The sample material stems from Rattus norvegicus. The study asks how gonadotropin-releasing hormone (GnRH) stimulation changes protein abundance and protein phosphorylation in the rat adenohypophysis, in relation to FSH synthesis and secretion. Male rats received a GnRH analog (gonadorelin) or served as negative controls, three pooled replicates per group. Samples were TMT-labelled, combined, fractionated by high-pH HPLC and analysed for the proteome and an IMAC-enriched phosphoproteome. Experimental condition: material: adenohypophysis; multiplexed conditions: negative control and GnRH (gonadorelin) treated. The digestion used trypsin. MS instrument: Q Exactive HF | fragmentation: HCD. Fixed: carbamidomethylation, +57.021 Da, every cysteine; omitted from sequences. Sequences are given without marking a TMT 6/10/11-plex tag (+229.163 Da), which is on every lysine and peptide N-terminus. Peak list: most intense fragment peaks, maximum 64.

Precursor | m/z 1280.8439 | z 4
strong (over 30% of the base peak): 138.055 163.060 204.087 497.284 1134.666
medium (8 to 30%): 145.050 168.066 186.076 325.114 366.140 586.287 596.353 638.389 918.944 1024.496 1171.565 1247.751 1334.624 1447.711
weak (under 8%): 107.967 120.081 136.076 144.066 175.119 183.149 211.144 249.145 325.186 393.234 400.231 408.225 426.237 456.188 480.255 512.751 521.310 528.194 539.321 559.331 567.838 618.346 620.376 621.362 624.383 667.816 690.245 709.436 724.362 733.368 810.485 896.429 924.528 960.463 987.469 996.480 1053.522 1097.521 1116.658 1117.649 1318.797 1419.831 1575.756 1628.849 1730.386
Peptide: no confident match
Measured neutral mass: 5119.346 Da